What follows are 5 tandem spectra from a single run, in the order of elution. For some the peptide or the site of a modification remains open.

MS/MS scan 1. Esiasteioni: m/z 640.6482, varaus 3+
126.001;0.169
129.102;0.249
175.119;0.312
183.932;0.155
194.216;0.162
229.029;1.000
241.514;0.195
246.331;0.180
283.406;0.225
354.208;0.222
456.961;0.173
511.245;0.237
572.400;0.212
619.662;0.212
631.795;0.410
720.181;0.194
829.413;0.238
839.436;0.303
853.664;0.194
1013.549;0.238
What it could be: not identified

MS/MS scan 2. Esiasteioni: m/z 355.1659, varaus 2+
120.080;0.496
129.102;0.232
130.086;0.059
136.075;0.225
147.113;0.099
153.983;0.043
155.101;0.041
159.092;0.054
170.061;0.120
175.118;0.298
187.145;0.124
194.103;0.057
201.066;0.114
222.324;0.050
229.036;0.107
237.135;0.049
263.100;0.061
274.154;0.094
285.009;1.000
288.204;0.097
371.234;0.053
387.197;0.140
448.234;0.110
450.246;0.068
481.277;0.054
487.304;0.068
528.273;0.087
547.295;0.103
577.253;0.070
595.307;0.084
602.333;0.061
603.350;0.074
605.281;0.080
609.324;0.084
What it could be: no confident match

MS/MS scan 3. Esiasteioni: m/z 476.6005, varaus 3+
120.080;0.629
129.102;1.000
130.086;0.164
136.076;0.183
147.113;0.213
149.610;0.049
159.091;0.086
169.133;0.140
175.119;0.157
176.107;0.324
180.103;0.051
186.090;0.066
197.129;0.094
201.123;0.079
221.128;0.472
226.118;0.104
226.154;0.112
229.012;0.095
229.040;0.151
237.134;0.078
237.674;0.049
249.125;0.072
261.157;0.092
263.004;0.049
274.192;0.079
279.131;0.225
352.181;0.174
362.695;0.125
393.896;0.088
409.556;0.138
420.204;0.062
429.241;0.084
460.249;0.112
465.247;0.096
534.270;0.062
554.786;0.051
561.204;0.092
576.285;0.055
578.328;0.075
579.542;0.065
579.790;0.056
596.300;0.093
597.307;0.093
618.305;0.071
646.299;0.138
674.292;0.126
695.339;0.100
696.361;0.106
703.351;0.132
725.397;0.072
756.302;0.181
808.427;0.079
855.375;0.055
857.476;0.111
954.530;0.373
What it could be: no confident match

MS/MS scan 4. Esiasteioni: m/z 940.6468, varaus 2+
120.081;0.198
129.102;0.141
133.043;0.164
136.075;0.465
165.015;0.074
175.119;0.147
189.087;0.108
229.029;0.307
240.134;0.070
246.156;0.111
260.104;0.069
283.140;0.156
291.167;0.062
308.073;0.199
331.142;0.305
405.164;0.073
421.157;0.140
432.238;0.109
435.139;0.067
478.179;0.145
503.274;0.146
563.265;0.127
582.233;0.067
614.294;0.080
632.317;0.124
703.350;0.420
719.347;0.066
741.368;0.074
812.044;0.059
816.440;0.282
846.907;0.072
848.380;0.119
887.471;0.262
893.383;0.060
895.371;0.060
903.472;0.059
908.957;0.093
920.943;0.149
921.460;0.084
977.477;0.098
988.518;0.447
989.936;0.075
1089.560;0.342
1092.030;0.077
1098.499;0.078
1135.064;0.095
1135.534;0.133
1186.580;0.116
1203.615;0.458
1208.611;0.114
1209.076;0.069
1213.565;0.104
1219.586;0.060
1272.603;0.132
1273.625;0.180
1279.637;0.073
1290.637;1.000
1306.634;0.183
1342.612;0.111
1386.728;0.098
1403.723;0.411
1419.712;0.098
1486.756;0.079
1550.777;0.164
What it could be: not identified
Several fragments fit a peptide of similar m/z: AVC(+57.02)M(+15.99)LSNTTAIAEAWAR, 2+, precursor 940.95. Ions: 175.12 [y1], 246.16 [y2], 331.14 [b3], 432.24 [y3], 478.18 [b4], 503.27 [y4], 632.32 [y5], 703.35 [y6], 816.44 [y7], 887.47 [y8], 893.38 [b8], 988.52 [y9], 1203.62 [y11], 1290.64 [y12], 1403.72 [y13]

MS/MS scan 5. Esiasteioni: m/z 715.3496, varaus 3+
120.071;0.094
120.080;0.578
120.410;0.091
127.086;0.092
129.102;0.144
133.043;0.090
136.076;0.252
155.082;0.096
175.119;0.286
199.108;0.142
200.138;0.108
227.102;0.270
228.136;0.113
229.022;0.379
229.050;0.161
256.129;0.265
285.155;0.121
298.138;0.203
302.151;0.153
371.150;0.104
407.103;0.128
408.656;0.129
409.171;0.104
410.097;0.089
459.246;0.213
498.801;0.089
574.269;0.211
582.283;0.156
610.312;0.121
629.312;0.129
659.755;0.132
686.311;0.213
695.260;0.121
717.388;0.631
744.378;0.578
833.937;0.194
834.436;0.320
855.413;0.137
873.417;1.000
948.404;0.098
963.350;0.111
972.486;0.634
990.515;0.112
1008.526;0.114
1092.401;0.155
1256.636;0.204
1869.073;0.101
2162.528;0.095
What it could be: unknown

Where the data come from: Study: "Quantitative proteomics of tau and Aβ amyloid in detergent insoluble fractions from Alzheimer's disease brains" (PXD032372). Organism of origin: Homo sapiens. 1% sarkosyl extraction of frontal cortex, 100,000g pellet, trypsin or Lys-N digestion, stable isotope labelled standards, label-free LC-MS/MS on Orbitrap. Digestion: trypsin. Mass spectrometer Orbitrap Eclipse, fragmentation HCD.